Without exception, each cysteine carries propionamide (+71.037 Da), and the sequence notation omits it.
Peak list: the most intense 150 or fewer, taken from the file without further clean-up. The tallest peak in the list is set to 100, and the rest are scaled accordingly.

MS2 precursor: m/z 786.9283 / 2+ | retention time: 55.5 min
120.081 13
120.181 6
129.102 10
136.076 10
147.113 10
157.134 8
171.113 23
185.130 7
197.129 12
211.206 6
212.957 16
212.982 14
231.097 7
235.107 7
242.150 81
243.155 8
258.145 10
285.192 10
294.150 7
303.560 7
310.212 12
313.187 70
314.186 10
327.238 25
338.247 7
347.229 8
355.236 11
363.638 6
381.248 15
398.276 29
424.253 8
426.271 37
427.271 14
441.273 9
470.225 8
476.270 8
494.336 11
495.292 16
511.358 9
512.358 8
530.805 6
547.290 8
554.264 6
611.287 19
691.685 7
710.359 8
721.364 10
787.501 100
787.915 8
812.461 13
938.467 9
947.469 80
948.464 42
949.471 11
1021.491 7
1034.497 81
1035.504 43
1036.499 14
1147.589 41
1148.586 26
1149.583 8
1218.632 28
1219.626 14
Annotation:
m/z 147.113: y1 +K
m/z 476.270: y4 +SLE
m/z 721.364: y7 +GST
m/z 947.469: y9 +PE
m/z 1034.497: y10 +S
m/z 1147.589: y11 +L
m/z 1218.632: y12 +A
m/z 171.113: b2 +LG
m/z 242.150: b3 +A
m/z 355.236: b4 +L
m/z 426.271: b5 +A
m/z 129.102: y1-H2O
m/z 258.145: y2-H2O
m/z 327.238: a4
m/z 398.276: a5
m/z 157.134: internal AL-CO
m/z 185.130: internal AL
m/z 313.187: internal GALA
m/z 243.155: b3 M+1
m/z 427.271: b5 M+1
m/z 948.464: y9 M+1
m/z 949.471: y9 M+2
m/z 1035.504: y10 M+1
m/z 1036.499: y10 M+2
m/z 1148.586: y11 M+1
m/z 1149.583: y11 M+2
m/z 1219.626: y12 M+1
Interpretation: LGALALSPEGSTSLEK [almost certain, 99%]
Mods: none
Theoretical neutral mass: 1571.8407 Da
Explained intensity: 63%
Bonds covered: 9 of 15
From protein: Cadherin-16 (CDH16, Q5E9G7)
Residues whose order the peaks leave open: L1-G2, P8-E9, G10-T12, S13-E15
Likely also present: ETSGLM[+15.9949]LDVGPYM[+15.9949]K (2+), giving b2 231.097, y2 294.150, y4 554.264, y5 611.287, y6 710.359, y8 938.467

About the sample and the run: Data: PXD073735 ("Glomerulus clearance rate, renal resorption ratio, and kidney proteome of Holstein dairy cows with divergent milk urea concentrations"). The sample under study is from Bos taurus. Sample conditions: strain: German Holstein; material: kidney cortex and medulla; medium: total mixed ration, 15% crude protein. The peptides result from digestion with trypsin. The instrument was Q Exactive HF.